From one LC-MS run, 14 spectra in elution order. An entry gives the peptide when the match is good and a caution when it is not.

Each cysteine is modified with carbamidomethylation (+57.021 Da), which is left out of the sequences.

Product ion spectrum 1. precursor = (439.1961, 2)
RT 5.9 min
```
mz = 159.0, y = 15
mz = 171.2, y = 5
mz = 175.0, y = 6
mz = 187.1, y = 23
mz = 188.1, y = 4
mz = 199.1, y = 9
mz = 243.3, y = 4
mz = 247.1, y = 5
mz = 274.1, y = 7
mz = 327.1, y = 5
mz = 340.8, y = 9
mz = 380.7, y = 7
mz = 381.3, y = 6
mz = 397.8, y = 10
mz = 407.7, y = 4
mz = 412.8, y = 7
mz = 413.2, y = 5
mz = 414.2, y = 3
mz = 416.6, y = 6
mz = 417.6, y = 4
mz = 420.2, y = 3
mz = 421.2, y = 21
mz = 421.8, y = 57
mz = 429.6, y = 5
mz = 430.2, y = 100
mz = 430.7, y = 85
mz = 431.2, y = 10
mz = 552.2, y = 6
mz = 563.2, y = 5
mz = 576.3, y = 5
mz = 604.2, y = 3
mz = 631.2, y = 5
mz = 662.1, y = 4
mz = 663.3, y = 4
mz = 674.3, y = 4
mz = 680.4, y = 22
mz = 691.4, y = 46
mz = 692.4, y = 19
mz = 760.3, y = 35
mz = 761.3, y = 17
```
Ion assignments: 247.1 y2+, 604.2 y5+, 691.4 y6+, 187.1 b2+, 274.1 b3+, 631.2 b6+, 760.3 b7+, 674.3 y6-NH3+, 159.0 a2+, 430.2 prec-H2O++, 692.4 y6+ isotope, 761.3 b7+ isotope
Likeliest peptide: DASNKDEV
Est. probability: 98%
PTMs: none | Calculated mass: 876.3825 Da | Mass error: -5.5 ppm | Cleavages seen: 4 of 7

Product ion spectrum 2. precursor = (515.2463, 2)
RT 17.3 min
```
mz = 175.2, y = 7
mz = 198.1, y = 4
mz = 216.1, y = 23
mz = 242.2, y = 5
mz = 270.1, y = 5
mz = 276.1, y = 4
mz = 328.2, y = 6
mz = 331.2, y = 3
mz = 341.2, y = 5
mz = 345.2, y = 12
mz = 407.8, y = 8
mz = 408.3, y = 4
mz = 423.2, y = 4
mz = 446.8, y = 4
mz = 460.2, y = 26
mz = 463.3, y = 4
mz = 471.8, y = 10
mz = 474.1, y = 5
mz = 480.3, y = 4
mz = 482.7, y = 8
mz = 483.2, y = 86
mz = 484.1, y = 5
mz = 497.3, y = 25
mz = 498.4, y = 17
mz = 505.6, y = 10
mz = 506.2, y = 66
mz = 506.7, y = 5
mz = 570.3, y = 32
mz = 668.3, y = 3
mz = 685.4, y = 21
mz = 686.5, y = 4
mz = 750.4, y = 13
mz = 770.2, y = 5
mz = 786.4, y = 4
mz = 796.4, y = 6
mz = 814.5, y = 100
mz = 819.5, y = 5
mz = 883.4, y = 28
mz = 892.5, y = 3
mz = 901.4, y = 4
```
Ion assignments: 423.2 y3+, 570.3 y4+, 685.4 y5+, 814.5 y6+, 407.8 y6++, 471.8 y7++, 216.1 b2+, 345.2 b3+, 460.2 b4+, 770.2 b6+, 883.4 b7+, 242.2 y2-H2O+, 668.3 y5-NH3+, 796.4 y6-H2O+, 198.1 b2-H2O+, 328.2 b3-NH3+, 506.2 prec-H2O++, 686.5 y5+ isotope
Likeliest peptide: SKEDM(ox)YLK
Est. probability: 99%
PTMs: oxidation on M5 | Calculated mass: 1028.4848 Da | Mass error: -6.6 ppm | Cleavages seen: 7 of 7

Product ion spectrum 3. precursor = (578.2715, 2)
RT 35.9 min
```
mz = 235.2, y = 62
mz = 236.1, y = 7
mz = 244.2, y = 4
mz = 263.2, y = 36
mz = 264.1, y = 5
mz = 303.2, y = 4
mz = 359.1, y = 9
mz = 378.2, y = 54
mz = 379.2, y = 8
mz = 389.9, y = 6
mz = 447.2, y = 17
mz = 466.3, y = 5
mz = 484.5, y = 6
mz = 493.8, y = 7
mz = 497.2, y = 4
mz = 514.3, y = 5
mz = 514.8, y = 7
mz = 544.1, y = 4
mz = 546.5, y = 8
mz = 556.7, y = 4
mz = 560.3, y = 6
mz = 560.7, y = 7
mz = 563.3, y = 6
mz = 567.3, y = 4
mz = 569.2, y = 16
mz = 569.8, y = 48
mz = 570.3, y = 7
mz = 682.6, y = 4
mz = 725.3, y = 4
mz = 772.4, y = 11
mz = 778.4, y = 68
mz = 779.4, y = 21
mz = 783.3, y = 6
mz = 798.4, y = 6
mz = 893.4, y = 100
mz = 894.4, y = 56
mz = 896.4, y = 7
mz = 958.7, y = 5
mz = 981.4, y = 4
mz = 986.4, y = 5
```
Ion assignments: 303.2 y2+, 466.3 y3+, 567.3 y4+, 778.4 y6+, 389.9 y6++, 893.4 y7+, 263.2 b2+, 378.2 b3+, 981.4 b8+, 235.2 a2+, 447.2 y7++ or a4+, 569.8 prec-H2O++, 379.2 b3+ isotope, 779.4 y6+ isotope, 894.4 y7+ isotope
Likeliest peptide: YVDPNTYQR
Est. probability: 99%
PTMs: none | Calculated mass: 1154.5356 Da | Mass error: -6.2 ppm | Cleavages seen: 6 of 8

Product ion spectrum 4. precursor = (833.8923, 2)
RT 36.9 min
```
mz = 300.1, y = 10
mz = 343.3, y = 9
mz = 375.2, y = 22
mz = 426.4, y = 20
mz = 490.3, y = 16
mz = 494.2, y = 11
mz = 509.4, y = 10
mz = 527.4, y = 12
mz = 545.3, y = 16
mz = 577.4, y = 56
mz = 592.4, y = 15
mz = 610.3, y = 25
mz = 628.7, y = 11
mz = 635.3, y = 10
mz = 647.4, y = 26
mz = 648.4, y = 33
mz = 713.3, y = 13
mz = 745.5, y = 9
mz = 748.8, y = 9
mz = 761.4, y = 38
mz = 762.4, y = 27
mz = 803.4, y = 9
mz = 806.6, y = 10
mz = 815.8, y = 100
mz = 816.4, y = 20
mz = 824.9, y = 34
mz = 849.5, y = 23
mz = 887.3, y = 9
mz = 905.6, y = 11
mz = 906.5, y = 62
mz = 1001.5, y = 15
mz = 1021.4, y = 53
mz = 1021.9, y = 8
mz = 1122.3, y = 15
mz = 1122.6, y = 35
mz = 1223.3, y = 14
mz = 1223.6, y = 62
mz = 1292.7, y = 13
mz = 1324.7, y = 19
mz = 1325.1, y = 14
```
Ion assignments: 375.2 y3+, 490.3 y4+, 577.4 y5+, 648.4 y6+, 849.5 y8+, 906.5 y9+, 1021.4 y10+, 1122.6 y11+, 1223.6 y12+, 1324.7 y13+, 713.3 y14++, 343.3 b4+, 545.3 b6+, 761.4 b8+, 905.6 b10+, 1292.7 b14+, 745.5 y7-NH3+, 426.4 b5-H2O+, 527.4 b6-H2O+, 1001.5 b11-H2O+, 824.9 prec-H2O++
Likeliest peptide: AVATTTTDGSNASDSLR
Est. probability: 99%
PTMs: none | Calculated mass: 1665.7806 Da | Mass error: -6.3 ppm | Cleavages seen: 12 of 16

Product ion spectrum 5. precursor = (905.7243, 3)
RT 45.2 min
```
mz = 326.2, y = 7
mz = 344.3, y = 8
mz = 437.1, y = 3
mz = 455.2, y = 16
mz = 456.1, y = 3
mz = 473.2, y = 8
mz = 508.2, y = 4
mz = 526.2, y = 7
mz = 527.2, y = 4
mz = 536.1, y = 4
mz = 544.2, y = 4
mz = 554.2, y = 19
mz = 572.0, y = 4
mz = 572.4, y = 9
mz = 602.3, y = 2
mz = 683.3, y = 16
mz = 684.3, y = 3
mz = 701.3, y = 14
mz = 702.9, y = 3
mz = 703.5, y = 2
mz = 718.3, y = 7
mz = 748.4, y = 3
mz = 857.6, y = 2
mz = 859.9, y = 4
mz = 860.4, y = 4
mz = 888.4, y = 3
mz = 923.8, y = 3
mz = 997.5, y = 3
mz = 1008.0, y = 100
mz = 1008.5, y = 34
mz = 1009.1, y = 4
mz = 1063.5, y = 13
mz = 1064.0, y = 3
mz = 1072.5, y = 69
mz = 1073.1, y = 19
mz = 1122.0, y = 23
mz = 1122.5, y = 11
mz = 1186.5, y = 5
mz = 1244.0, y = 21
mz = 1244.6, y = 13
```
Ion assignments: 718.3 y6+, 702.9 y12++, 859.9 y15++, 923.8 y16++, 1008.0 y18++, 1072.5 y19++, 1122.0 y20++, 1186.5 y21++, 1244.0 y22++, 344.3 b3+, 473.2 b4+, 572.4 b5+, 701.3 b6+, 997.5 b9+, 1063.5 y19-H2O++, 326.2 b3-H2O+, 455.2 b4-H2O+, 554.2 b5-H2O+, 683.3 b6-H2O+, 456.1 b4-H2O+ isotope, 684.3 b6-H2O+ isotope
Likeliest peptide: EVDEVEPAQDAQNEEEGKPESEKE
Est. probability: 90%
PTMs: none | Calculated mass: 2714.1679 Da | Mass error: -6.2 ppm | Cleavages seen: 9 of 23

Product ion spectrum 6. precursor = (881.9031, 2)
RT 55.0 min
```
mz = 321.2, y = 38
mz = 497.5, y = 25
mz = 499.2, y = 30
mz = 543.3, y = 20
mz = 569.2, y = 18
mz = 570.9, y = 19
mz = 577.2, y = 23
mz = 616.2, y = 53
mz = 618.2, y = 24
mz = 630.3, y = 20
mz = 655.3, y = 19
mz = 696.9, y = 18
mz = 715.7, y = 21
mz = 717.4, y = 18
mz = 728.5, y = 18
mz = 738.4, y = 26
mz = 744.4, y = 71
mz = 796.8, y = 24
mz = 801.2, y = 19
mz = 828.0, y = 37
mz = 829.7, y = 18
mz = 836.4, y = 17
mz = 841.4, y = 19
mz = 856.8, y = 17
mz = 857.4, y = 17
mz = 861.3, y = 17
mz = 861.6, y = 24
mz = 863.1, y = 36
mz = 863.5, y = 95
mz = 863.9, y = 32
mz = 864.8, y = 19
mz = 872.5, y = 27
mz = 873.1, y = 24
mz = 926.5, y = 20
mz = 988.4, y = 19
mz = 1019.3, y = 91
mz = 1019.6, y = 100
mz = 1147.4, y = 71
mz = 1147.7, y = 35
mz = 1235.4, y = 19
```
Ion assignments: 1019.6 y9+, 1147.4 y10+, 796.8 y15++, 616.2 b7+, 744.4 b8+, 841.4 b9+, 717.4 y6-NH3+, 499.2 b6-H2O+, 873.1 prec-H2O++
Likeliest peptide: VASGAMVQPGMEEETAR
Est. probability: 90%
PTMs: none | Calculated mass: 1761.8026 Da | Mass error: -6.2 ppm | Cleavages seen: 4 of 16

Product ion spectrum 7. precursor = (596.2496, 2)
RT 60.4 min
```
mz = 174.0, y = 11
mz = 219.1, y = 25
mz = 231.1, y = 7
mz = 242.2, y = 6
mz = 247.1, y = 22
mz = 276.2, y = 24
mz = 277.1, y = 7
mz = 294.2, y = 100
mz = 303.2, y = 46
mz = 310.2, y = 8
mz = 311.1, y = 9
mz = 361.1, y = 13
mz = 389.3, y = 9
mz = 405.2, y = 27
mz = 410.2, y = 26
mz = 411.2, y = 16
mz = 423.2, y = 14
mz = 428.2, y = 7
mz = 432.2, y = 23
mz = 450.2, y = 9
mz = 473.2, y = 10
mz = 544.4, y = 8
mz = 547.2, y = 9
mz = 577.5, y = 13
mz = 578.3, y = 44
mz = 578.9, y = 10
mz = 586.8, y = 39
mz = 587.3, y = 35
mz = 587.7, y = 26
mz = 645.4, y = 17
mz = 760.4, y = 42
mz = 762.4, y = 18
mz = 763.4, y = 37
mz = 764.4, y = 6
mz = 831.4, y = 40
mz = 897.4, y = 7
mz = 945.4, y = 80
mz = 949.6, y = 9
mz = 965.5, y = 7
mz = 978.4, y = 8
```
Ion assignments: 310.2 y2+, 544.4 y4+, 645.4 y5+, 760.4 y6+, 831.4 y7+, 945.4 y8+, 473.2 y8++, 247.1 b2+, 361.1 b3+, 432.2 b4+, 547.2 b5+, 219.1 a2+, 586.8 prec-H2O++
Likeliest peptide: DMNADTSFYK
Est. probability: 99%
PTMs: none | Calculated mass: 1190.4914 Da | Mass error: -5.7 ppm | Cleavages seen: 6 of 9

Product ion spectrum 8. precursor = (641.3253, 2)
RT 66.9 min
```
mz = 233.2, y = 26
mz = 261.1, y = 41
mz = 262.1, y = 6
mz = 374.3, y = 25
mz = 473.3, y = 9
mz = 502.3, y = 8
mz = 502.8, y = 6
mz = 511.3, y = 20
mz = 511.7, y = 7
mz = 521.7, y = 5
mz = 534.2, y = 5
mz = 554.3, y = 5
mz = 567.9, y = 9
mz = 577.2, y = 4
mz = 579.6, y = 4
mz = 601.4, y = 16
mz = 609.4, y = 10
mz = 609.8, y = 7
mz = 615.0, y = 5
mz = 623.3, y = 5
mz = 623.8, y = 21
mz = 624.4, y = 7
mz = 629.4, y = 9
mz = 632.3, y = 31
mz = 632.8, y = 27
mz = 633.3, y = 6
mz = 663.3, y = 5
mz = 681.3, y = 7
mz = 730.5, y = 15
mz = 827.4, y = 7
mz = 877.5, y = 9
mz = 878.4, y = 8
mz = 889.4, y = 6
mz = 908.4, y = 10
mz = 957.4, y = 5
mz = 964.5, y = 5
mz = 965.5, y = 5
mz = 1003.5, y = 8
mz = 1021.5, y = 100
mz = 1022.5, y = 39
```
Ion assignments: 374.3 y4+, 473.3 y5+, 601.4 y7+, 730.5 y8+, 877.5 y9+, 964.5 y10+, 1021.5 y11+, 511.3 y11++, 567.9 y12++, 681.3 b6+, 908.4 b9+, 502.3 y11-H2O++, 534.2 b5-H2O+, 663.3 b6-H2O+, 233.2 a2+, 261.1 y3+ or b2+, 1003.5 b10-H2O+ or y11-H2O+, 632.3 prec-H2O++, 1022.5 y11+ isotope
Likeliest peptide: FLGSM(ox)EGAVLGGK
Est. probability: 99%
PTMs: oxidation on M5 | Calculated mass: 1280.6435 Da | Mass error: -5.8 ppm | Cleavages seen: 8 of 12

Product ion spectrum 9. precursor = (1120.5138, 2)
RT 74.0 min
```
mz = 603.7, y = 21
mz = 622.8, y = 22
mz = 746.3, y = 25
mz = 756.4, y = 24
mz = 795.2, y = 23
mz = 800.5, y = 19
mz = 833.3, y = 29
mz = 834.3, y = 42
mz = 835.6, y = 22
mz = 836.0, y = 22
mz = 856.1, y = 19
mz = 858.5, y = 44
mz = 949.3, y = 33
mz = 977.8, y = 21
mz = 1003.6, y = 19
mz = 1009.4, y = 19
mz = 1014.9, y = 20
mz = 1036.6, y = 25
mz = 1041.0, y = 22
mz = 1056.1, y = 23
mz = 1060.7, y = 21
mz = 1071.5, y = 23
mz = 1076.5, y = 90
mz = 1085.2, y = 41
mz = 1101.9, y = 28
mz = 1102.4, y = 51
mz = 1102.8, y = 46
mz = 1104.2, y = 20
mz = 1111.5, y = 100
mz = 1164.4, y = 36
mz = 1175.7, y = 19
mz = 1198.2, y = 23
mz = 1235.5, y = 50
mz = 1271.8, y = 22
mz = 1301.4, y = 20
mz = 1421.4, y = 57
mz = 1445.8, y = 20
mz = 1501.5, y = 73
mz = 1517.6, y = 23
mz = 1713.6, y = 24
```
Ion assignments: 1164.4 y10+, 1235.5 y11+, 1501.5 y13+, 1713.6 y15+, 1056.1 y20++, 1076.5 b11+, 1517.6 b15-H2O+, 1111.5 prec-H2O++
Likeliest peptide: EGGSPVVLHEAPSCDLDGICK
Est. probability: 90%
PTMs: only the fixed ones | Calculated mass: 2239.0249 Da | Mass error: -5.3 ppm | Cleavages seen: 5 of 20

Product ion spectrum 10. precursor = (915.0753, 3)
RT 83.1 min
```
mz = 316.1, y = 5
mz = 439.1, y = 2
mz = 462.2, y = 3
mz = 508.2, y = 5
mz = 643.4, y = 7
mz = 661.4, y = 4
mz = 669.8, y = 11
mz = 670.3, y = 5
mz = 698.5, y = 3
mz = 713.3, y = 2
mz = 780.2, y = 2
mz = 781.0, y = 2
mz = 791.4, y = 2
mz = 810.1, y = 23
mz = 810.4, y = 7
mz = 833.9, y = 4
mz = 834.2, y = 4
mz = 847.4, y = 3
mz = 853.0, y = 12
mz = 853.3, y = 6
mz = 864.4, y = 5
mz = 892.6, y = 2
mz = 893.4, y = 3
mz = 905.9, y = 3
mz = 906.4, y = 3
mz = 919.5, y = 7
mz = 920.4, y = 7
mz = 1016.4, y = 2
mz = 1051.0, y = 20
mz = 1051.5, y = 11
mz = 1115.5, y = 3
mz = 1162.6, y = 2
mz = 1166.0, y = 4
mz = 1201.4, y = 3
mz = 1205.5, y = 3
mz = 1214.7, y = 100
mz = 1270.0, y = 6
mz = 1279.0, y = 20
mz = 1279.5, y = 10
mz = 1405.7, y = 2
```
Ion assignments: 661.4 y5+, 847.4 y6+, 669.8 y11++, 713.3 y12++, 864.4 y15++, 1051.0 y18++, 1115.5 y19++, 1166.0 y20++, 1214.7 y21++, 810.1 y21+++, 1279.0 y22++, 853.0 y22+++, 316.1 b3+, 1016.4 b9+, 1405.7 b13+, 791.4 b15-H2O++, 1162.6 a11+
Likeliest peptide: SVEPTEPFESSQSPPEPAWGYEHR
Est. probability: 90%
PTMs: none | Calculated mass: 2742.2198 Da | Mass error: -5.7 ppm | Cleavages seen: 10 of 23

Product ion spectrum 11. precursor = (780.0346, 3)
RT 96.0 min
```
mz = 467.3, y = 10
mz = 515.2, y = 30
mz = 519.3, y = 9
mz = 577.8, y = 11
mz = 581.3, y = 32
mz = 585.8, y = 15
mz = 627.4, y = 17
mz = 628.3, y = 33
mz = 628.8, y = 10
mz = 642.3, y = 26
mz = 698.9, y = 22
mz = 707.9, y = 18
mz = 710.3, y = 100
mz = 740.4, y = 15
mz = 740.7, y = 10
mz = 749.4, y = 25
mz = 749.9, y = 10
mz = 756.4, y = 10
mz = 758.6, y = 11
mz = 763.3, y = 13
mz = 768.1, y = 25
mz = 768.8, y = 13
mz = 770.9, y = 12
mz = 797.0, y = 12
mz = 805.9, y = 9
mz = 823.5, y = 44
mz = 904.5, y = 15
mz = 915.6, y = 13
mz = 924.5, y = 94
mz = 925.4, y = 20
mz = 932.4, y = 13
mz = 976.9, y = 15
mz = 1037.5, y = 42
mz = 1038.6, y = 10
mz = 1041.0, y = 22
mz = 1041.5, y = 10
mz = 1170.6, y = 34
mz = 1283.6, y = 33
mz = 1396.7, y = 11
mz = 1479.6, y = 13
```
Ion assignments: 467.3 y3+, 581.3 y4+, 710.3 y5+, 823.5 y6+, 924.5 y7+, 1037.5 y8+, 519.3 y8++, 976.9 y16++, 1041.0 y18++, 707.9 b13++, 758.6 b14++, 585.8 b11-H2O++, 1283.6 b12-H2O+, 642.3 b12-H2O++, 1396.7 b13-H2O+, 698.9 b13-H2O++, 749.4 b14-H2O++, 805.9 b15-H2O++, 925.4 y7+ isotope, 1038.6 y8+ isotope
Likeliest peptide: EQGATDDDLKDIITIENYER
Est. probability: 90%
PTMs: none | Calculated mass: 2337.0972 Da | Mass error: -6.5 ppm | Cleavages seen: 8 of 19

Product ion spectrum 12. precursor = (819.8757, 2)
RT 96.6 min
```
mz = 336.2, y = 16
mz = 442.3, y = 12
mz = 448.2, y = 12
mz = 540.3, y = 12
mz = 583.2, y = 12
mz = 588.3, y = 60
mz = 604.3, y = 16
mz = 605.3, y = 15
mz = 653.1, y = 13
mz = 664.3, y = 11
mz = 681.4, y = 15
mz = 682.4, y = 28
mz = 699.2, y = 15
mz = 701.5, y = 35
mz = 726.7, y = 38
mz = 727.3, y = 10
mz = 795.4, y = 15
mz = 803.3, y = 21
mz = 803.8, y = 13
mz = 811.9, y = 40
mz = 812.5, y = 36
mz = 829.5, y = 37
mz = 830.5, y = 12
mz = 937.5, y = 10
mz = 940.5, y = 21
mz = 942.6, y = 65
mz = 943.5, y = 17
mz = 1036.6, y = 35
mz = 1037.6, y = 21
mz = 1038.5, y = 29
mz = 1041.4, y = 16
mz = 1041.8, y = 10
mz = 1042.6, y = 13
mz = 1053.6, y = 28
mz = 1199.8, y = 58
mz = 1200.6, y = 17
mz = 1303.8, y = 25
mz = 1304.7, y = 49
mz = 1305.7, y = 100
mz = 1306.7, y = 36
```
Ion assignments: 448.2 y4+, 1036.6 y9+, 1303.8 y12+, 336.2 b3+, 1037.6 y9+ isotope
Likeliest peptide: GMM(ox)PGITDMLQDVSK
Est. probability: 50%
Other possibilities: GM(ox)MPGITDMLQDVSK, 40%

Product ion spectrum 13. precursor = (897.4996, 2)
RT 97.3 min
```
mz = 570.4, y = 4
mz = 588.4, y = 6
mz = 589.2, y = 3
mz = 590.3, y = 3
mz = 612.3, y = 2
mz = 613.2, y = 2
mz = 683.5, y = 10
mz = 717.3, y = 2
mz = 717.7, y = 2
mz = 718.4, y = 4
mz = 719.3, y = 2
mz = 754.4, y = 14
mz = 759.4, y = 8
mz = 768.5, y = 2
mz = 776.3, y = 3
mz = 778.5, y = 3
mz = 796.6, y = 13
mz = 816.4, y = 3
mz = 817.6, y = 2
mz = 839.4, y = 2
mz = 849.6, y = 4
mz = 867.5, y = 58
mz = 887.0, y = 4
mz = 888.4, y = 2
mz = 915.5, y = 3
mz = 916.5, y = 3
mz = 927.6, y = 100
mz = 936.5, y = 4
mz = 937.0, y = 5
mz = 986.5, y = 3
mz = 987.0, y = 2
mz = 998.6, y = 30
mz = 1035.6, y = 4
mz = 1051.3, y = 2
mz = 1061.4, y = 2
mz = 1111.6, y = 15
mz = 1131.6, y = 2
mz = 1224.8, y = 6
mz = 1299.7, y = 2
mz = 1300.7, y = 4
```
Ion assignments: 759.4 y9+, 927.6 y11+, 998.6 y12+, 1111.6 y13+, 1224.8 y14+, 570.4 b5+, 683.5 b6+, 796.6 b7+, 867.5 b8+, 1035.6 b10+, 778.5 b7-H2O+, 849.6 b8-H2O+
Likeliest peptide: EILDVILAPAPSGGSGVAK
Est. probability: 90%
PTMs: none | Calculated mass: 1792.9935 Da | Mass error: -4.9 ppm | Cleavages seen: 5 of 18

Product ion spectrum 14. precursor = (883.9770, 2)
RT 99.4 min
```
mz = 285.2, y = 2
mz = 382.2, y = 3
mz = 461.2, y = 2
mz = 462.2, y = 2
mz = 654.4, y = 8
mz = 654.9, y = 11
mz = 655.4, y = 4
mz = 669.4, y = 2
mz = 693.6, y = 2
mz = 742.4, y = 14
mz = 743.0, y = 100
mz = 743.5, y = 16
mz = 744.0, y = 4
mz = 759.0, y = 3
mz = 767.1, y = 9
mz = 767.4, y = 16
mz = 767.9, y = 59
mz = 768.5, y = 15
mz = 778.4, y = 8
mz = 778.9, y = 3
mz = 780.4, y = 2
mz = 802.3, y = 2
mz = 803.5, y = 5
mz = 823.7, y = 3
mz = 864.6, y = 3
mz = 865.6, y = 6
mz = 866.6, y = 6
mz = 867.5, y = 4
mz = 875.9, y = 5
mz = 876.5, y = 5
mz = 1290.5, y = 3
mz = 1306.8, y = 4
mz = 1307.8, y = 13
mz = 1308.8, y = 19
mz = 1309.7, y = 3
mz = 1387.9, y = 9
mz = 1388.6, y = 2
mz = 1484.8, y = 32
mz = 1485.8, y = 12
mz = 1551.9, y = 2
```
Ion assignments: 654.4 y6+, 767.9 y7+, 864.6 y8+, 1306.8 y12+, 767.1 y14++, 461.2 b4+, 802.3 b7+
Likeliest peptide: YAPEPDETPLPLIIAK
Est. probability: 90%
PTMs: none | Calculated mass: 1765.9502 Da | Mass error: -6.1 ppm | Cleavages seen: 6 of 15

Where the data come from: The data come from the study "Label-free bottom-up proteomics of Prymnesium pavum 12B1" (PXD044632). The biological source of the sample is Prymnesium parvum. Experimental condition: strain: 12B1; material: lyophilized cell pellet; extract: tryptic peptides (urea/SDS lysate). For digestion, trypsin was used. MS/MS on Orbitrap Fusion, fragmentation by CID. MS2 resolution: low (0.5 m/z tolerance).